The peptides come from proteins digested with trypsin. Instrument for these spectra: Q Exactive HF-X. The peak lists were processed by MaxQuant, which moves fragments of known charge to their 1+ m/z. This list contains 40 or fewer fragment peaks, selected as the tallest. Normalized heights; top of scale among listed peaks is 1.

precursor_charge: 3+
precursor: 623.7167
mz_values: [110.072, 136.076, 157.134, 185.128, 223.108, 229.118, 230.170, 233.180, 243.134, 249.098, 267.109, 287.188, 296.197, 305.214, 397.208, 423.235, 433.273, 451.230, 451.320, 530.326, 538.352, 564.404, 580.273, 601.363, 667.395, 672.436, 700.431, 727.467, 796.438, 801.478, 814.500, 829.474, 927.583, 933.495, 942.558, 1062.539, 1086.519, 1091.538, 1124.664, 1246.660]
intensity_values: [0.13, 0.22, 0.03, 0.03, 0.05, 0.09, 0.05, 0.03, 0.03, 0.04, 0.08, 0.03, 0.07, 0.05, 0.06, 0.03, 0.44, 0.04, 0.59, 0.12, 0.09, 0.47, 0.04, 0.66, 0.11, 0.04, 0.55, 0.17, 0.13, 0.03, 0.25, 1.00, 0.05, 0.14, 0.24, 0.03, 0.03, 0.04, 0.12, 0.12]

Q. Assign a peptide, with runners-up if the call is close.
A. [TMTpro]-QPAVELLSYLK[TMTpro]
P(correct): 99%
Other possibilities: nothing close

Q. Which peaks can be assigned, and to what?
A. 451.320 -> y(1), 564.404 -> y(2), 727.467 -> y(3), 814.500 -> y(4), 927.583 -> y(5), 433.273 -> b(1), 530.326 -> b(2), 601.363 -> b(3), 700.431 -> b(4), 829.474 -> b(5), 942.558 -> b(6), 1124.664 -> b(8)-H2O, 672.436 -> a(4), 801.478 -> a(5), 229.118 -> VE internal, 243.134 -> EL internal, 397.208 -> PAVE internal, 136.076 -> immonium Y, 305.214 -> intact tag